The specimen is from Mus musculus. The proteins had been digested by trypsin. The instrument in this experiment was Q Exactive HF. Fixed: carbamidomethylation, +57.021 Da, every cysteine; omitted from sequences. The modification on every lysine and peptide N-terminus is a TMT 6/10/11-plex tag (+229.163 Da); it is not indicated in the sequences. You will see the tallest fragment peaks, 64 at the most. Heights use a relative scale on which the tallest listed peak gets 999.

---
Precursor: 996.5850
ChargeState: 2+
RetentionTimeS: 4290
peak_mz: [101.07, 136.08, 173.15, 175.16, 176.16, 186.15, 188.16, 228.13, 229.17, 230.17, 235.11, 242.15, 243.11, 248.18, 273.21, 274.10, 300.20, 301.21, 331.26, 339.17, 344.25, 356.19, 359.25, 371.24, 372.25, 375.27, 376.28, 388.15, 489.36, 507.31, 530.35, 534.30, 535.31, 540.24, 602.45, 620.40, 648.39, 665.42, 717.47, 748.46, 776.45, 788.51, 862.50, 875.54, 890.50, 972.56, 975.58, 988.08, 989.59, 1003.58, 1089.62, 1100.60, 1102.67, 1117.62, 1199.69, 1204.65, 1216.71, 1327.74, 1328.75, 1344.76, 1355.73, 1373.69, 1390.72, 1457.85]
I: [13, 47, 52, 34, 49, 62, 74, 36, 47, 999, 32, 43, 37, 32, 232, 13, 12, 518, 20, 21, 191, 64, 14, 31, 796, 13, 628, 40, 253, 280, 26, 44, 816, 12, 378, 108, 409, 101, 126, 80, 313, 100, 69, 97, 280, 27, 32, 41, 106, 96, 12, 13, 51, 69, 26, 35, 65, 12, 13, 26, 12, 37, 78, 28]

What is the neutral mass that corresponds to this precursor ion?
1991.155 Da. Working: subtract the proton mass 1.00728 from the m/z, then multiply by 2.

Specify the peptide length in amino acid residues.
Its length is 14 residues.

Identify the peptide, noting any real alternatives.
AAYLQNLNSADLLK
Conf.: almost certain

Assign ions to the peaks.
{"101.07": "Imm-Q", "136.08": "Imm-Y", "228.13": "internal NL", "230.17": "cleaved tag", "235.11": "internal AY", "242.15": "internal LQ", "243.11": "internal QN", "273.21": "a1", "274.10": "internal SAD", "301.21": "b1", "344.25": "a2", "356.19": "internal LQN", "359.25": "y1-NH3", "372.25": "b2", "376.28": "y1", "388.15": "internal NSAD", "489.36": "y2", "507.31": "a3", "535.31": "b3", "602.45": "y3", "620.40": "a4", "648.39": "b4", "717.47": "y4", "748.46": "a5", "776.45": "b5", "788.51": "y5", "862.50": "a6", "875.54": "y6", "890.50": "b6", "972.56": "y7-NH3", "975.58": "a7", "989.59": "y7", "1003.58": "b7", "1100.60": "b8-NH3", "1102.67": "y8", "1117.62": "b8", "1199.69": "y9-NH3", "1204.65": "b9", "1216.71": "y9", "1327.74": "y10-NH3", "1328.75": "y10-NH3 isotope", "1344.76": "y10", "1373.69": "b11-NH3", "1390.72": "b11", "1457.85": "y11"}

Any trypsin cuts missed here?
There are none.